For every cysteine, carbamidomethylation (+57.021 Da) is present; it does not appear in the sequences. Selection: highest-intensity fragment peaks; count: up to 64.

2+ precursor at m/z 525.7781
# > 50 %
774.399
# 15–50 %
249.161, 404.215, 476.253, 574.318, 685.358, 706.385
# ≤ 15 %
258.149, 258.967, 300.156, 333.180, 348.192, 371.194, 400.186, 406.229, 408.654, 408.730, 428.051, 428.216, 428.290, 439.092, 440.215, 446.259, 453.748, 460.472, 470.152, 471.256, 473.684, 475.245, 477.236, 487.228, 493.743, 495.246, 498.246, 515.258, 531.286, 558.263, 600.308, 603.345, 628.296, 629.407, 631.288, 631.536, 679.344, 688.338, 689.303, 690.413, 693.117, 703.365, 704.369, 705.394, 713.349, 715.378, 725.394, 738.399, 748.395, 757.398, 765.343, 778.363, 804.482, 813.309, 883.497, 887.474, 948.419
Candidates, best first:
1. YLAEVAAGEK, 99%
Elemental formula: C47H75N11O16
Precursor mass error: +2.2 ppm
Matched intensity: 45%
Bonds covered: 7 of 9
Precursor neutral mass: 1049.542 Da
Order not fixed by the main ion series: G8-K10
Assignments: y3 = 333.180, y4 = 404.215, y5 = 475.245, y6 = 574.318, y7 = 703.365, y8 = 774.399, y9 = 887.474, b3 = 348.192, b4 = 477.236, y2-H2O = 258.149, y7-H2O = 685.358, b8-H2O = 757.398, a2 = 249.161, int. AEV = 300.156, int. AEVA = 371.194

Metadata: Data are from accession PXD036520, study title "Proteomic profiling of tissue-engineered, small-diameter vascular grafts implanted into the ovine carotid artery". Organism of origin: Ovis aries. The proteins had been digested by trypsin. The mass spectrometer used for acquisition was timsTOF Pro.